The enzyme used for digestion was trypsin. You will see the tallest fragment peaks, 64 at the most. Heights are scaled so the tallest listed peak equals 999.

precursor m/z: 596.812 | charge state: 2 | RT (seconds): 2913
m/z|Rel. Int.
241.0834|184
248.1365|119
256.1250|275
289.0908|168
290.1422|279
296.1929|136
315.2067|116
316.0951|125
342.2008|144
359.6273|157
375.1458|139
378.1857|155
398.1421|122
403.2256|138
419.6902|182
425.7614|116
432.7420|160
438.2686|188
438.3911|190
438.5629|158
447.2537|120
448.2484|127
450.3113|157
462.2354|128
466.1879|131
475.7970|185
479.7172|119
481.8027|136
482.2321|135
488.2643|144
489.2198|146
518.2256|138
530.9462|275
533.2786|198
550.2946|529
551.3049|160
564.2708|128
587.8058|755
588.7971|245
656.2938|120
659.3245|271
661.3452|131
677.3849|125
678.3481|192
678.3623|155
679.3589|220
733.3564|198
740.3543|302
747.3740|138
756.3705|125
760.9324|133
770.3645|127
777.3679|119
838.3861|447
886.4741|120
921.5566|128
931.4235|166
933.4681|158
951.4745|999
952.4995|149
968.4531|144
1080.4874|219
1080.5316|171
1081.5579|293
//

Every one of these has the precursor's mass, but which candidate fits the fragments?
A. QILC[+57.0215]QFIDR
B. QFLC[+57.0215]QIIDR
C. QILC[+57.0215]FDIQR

A fits best. Count of matched b and y ions: 7 for A, 2 for B and 5 for C.

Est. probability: 0.99
Fragment annotation:
| m/z | ion |
|---|---|
| 951.4745 | y7 |
| 587.8058 | precursor-H2O^2 |
| 550.2946 | y4 |
| 838.3861 | y6 |
| 290.1422 | y2 |
| 533.2786 | y4-NH3 |
| 419.6902 | y6^2 |
| 933.4681 | y7-H2O |
| 678.3623 | y5 |
| 403.2256 | y3 |